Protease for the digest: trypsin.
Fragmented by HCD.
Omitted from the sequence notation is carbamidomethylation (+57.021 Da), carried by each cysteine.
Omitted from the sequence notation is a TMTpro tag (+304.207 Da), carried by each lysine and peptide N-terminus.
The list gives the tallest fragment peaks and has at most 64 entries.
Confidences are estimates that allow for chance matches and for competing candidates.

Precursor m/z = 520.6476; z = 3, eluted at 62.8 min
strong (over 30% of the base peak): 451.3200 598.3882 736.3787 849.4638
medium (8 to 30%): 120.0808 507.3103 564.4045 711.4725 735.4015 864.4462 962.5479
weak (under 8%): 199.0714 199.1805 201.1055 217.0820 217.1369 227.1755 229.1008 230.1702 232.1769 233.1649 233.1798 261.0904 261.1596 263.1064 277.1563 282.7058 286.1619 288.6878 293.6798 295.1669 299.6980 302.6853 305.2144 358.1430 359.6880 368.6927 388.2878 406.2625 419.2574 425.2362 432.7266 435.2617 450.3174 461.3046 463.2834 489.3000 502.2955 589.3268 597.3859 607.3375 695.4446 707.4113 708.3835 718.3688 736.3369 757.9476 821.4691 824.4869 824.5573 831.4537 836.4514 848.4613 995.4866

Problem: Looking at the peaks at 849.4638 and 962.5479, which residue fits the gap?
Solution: Delta = 113.0841; match: leucine or isoleucine (L/I) (residue mass 113.0841).

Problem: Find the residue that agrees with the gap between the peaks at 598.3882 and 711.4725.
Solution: The two peaks differ by 113.0843; this matches leucine or isoleucine (L/I), residue mass 113.0841.

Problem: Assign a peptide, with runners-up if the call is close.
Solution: {"NTSELLFK": 0.99}

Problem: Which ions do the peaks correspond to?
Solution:
immonium F	120.08
internal SE-H2O	199.07
internal LL-CO	199.18
internal SE	217.08
internal LL	227.18
internal LF-CO	233.16
internal LF	261.16
y2 2+	299.70
tag ion	305.21
b1	419.26
y1	451.32
b2-H2O	502.30
b3-H2O	589.33
y2	598.39
b3	607.34
a4	708.38
y3	711.47
b4-H2O	718.37
b4	736.38
a5	821.47
y4	824.56
b5-H2O	831.45
b5	849.46
b6	962.55

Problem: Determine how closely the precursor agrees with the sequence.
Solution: The error is -0.4 ppm, given a calculated m/z of 520.6478.

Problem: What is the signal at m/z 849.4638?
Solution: The signal at m/z 849.4638 is annotated b5: the first 5 residues (NTSEL), charge 1+.

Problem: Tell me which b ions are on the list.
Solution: b1, b3, b4, b5 and b6.

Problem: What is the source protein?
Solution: Oxidoreductase NAD-binding domain-containing protein 1 (Oxnad1, Q8VE38), residues 217 to 224.